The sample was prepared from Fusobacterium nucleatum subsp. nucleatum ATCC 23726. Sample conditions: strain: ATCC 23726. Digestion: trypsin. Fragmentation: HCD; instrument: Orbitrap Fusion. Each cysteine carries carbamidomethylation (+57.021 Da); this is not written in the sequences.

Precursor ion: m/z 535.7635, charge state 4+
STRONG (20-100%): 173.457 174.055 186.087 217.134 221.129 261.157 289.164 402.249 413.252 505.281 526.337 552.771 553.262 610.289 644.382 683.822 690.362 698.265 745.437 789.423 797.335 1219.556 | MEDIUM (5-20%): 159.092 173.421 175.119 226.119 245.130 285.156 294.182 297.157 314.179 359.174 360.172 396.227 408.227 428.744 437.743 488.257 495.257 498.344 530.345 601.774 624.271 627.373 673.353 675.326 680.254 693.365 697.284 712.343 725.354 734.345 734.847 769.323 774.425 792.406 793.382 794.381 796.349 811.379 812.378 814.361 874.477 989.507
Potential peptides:
1. KGQVLM[Oxidation]TFDDDETNKLNR - confident
Modified residues: oxidation on M6
Molecular formula: C89H146N26O33S
Calculated monoisotopic mass: 2139.0266 Da
Mass error: -0.8 ppm
Matched intensity: 49%
Cleavages seen: 15 of 17
Protein: Efflux transporter, RND family, MFP subunit (HMPREF0397_1343, D5RDQ8)
Residues: 89-106
Taxon: Fusobacterium nucleatum
Order not fixed by the main ion series: K1-Q3
What each peak is:
m/z 175.119: y1
m/z 186.087: int. GQ
m/z 285.156: int. GQV
m/z 289.164: y2
m/z 297.157: b3-17
m/z 314.179: b3
m/z 396.227: b4-17
m/z 402.249: y3
m/z 413.252: b4
m/z 428.744: y7-18^2
m/z 437.743: y7^2
m/z 488.257: int. QVLM[Oxidation]
m/z 495.257: y8^2
m/z 498.344: a5
m/z 526.337: b5
m/z 530.345: y4
m/z 552.771: y9^2
m/z 601.774: y10-17^2
m/z 610.289: y10^2
m/z 644.382: y5
m/z 683.822: y11^2
m/z 734.345: y12^2
m/z 734.847: y12^2 iso1
m/z 745.437: y6
m/z 774.425: b7
m/z 797.335: b14-17^2
m/z 874.477: y7
m/z 989.507: y8
m/z 1219.556: y10